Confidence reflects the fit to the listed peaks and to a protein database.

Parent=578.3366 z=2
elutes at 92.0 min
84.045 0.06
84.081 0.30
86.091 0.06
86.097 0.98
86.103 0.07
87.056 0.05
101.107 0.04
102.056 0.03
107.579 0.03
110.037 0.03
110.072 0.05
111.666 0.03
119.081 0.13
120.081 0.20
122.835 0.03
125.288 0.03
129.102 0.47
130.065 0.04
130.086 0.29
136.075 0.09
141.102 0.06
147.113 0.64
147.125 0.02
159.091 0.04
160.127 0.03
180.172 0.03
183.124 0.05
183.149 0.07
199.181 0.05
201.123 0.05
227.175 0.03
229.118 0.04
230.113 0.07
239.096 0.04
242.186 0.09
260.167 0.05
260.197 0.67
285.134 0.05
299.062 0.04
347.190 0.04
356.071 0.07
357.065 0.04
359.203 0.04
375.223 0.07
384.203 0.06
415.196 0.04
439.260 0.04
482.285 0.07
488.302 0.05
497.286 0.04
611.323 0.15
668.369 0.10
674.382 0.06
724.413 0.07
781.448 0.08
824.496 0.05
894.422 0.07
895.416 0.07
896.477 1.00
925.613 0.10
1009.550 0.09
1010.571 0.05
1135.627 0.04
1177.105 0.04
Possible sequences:
1. (+26.02)-RLWWLDLK	80%
Annotation: 147.113 is y1, 260.197 is y2, 375.223 is y3, 488.302 is y4, 674.382 is y5, 183.124 is b1, 482.285 is b3, 668.369 is b4, 781.448 is b5, 896.477 is b6, 1009.550 is b7, 129.102 is y1-H2O, 130.086 is y1-NH3, 242.186 is y2-H2O, 201.123 is internal-LD-CO, 229.118 is internal-LD, 415.196 is internal-WLD, 84.081 is K-NH3 immonium, 86.097 is L/I immonium, 101.107 is K immonium, 159.091 is W immonium

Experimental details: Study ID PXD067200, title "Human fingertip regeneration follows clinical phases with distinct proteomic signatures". Sampled organism(s): Homo sapiens. Experimental condition: material: wound fluid; clinical group: fingertip amputation wound; treatment: silicone finger cap. Cleaved with trypsin. Instrument | Q Exactive HF.